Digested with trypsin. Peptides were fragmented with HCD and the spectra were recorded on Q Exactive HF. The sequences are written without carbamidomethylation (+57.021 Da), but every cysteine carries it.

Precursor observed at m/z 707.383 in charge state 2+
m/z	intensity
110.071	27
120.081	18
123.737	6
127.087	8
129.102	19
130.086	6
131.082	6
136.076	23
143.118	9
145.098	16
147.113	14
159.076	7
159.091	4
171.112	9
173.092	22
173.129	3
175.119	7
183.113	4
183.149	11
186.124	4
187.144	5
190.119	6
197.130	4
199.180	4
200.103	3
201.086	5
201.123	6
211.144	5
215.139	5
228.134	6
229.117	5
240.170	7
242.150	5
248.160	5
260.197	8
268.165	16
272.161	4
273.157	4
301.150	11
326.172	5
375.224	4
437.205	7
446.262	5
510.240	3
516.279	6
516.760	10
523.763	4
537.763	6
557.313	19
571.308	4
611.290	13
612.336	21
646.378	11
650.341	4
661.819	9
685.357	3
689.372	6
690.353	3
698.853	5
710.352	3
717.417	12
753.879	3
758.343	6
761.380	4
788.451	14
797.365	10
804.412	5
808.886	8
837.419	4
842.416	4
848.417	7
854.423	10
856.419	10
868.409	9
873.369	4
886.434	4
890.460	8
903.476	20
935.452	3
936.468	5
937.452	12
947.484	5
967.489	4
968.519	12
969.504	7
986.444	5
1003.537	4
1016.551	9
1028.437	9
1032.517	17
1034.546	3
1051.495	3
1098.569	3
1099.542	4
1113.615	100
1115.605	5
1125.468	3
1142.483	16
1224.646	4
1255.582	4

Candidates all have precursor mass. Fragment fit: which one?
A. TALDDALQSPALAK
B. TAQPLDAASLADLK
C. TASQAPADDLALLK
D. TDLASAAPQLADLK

TAQPLDAASLADLK, listed as B. Ion matches (b and y): 2 for A, 12 for B, 3 for C and 5 for D.

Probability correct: 99%
Labelled peaks: 1113.615 = y11 | 173.092 = b2 | 612.336 = y12-H2O 2+ | 903.476 = y9 | 557.313 = y11 2+ | 129.102 = y1-H2O | 145.098 = a2 | 788.451 = y8 | 147.113 = y1 | 717.417 = y7 | 301.150 = b3 | 646.378 = y6 | 260.197 = y2 | 130.086 = y1-NH3 | 446.262 = y4 | 326.172 = int(PLD) | 1224.646 = y12-NH3 | 375.224 = y3 | 272.161 = int(ASL) | 273.157 = a3